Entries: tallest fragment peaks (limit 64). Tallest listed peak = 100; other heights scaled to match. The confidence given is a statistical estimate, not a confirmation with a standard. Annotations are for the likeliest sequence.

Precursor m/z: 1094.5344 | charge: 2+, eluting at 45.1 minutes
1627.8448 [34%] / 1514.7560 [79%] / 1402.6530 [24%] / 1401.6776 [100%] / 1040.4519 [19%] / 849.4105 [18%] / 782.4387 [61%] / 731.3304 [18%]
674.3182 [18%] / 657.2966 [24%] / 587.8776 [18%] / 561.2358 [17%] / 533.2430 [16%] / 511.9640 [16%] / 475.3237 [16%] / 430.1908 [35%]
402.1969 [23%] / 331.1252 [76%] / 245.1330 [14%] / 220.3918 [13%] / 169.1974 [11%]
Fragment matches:
475.32,y4
782.44,y7 +GSY
1401.68,y13
1514.76,y14 +L
1627.84,y15 +I
331.13,b3 +TDN
430.19,b4 +V
561.24,b5 +M
674.32,b6 +I
657.30,b6-NH3
402.20,a4
533.24,a5
245.13,int(MI)
Best candidate: TDNVMILGDFNADGSYLSKK
Confidence in the match: 0.90
Calculated mass: 2187.0518 Da
Backbone bonds with an ion: 7 of 19
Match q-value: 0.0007
Order not shown by the fragments: T1-N3, G8-D13, G14-Y16, L17-K20

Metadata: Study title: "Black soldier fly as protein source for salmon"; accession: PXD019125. The biological material was derived from Salmo salar. Conditions of this sample: material: skin mucus; time: 7 weeks of feeding. The peptides result from digestion with trypsin. MS2 spectra: HCD, acquired on Q Exactive.